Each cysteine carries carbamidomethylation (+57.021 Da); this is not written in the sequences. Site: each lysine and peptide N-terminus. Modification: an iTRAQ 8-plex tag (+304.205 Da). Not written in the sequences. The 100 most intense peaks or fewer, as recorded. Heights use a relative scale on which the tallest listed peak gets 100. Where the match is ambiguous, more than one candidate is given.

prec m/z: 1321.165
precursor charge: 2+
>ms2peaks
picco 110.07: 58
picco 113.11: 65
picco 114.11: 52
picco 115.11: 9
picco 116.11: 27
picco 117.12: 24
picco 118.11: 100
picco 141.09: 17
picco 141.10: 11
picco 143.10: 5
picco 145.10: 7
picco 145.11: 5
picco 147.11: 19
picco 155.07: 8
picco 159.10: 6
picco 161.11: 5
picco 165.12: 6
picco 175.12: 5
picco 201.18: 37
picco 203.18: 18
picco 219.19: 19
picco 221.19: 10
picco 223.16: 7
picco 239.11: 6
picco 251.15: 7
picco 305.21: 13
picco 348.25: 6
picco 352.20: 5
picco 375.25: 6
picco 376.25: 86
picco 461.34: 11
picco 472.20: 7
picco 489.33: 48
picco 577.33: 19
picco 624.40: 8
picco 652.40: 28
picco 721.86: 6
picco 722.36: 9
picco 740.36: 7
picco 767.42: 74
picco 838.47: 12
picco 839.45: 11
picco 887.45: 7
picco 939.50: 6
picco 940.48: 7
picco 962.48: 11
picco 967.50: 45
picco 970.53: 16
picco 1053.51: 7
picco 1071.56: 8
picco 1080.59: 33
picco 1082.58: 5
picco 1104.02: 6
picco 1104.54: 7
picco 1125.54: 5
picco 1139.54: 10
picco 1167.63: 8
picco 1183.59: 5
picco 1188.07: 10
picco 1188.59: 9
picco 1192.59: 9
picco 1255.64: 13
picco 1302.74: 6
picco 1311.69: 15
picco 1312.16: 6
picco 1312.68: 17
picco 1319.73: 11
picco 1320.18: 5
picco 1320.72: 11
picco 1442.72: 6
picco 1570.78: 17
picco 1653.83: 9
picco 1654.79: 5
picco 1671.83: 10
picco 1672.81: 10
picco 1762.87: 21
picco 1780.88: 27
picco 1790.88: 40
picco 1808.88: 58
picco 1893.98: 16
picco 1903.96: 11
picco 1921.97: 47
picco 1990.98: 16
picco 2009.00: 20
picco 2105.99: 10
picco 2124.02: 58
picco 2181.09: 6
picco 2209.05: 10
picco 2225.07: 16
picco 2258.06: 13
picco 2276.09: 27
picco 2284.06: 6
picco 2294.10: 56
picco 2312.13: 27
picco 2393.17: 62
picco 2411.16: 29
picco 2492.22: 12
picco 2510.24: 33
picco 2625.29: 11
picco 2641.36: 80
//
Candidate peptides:
#1 LVSDINRAWESLEEAEYRR with an M+1 precursor | very low
Observed mass: 2640.315 Da (M+1 peak)
Marked peaks: {"175.12": "y1", "1808.88": "y14", "1921.97": "y15", "2124.02": "y17", "1790.88": "y14-H2O", "1903.96": "y15-H2O", "2105.99": "y17-H2O", "1053.51": "y17-H2O++", "1311.69": "precursor-H2O++", "1312.16": "precursor-NH3++", "305.21": "whole tag", "113.11": "reporter", "114.11": "reporter", "115.11": "reporter", "116.11": "reporter", "117.12": "reporter", "118.11": "reporter"}

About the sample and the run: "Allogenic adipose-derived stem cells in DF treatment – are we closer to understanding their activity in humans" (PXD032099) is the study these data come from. Sample from Homo sapiens. Sample conditions: material: wound scraping; clinical group: neuropathic diabetic foot ulcer. The proteins had been digested by trypsin. The instrument was Q Exactive. Peaks come from MaxQuant's processed lists, in which most multiply charged fragments are given as 1+.